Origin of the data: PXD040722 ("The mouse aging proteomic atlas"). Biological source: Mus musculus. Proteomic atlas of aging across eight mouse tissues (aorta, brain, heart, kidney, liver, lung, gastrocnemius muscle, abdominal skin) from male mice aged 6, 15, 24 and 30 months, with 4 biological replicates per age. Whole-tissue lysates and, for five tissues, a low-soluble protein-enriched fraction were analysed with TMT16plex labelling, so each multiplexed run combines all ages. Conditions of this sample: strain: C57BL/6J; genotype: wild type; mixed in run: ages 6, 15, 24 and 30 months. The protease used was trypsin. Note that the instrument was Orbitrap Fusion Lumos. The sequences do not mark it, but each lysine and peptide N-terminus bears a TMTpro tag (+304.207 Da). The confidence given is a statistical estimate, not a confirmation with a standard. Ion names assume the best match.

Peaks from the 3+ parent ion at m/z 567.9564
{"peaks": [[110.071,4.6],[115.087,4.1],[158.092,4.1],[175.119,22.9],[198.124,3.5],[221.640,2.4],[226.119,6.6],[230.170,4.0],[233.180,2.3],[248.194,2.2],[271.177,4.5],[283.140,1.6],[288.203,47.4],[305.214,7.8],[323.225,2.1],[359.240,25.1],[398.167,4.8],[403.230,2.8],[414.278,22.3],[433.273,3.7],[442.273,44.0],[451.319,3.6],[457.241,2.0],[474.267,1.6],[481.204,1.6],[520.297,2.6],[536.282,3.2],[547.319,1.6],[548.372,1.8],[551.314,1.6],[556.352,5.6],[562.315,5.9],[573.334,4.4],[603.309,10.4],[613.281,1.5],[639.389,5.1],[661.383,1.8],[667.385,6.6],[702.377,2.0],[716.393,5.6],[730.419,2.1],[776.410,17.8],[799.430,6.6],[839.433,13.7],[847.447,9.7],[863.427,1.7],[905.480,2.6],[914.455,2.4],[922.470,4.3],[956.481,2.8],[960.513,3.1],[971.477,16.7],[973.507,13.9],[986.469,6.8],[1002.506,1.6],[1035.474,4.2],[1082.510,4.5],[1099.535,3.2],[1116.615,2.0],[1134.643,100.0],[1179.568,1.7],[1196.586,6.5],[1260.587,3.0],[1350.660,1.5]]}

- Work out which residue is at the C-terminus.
  It is arginine (R).

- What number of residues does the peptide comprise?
  12 residues long.

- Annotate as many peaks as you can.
  - 110.07: imm H
- 158.09: y1-NH3
- 175.12: y1
- 198.12: int PQ-CO
- 221.64: b1++
- 226.12: int PQ
- 271.18: y2-NH3
- 283.14: int PQG
- 288.20: y2
- 305.21: cleaved tag
- 398.17: int PQGD
- 403.23: y3
- 414.28: a1
- 442.27: b1
- 603.31: y5
- 639.39: a3
- 667.39: b3
- 716.39: y6
- 799.43: y7-CH4SO
- 839.43: b5
- 863.43: y7
- 914.46: y8-CH4SO
- 922.47: b6-CH4SO
- 971.48: y9-CH4SO
- 986.47: b6
- 1035.47: y9
- 1099.54: y10-CH4SO
- 1196.59: y11-CH4SO
- 1260.59: y11
- 1350.66: b10-CH4SO

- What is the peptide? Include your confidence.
  HPQGDM[Oxidation]IAEDIR (probable)

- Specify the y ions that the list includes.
  y1, y2, y3, y5, y6, y7, y9 and y11.

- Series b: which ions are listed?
  b1, b3, b5 and b6.

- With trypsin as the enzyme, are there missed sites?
  Zero missed sites.

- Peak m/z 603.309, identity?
  The ion observed at m/z 603.309 is y5. It represents the last 5 residues (AEDIR), charge 1+.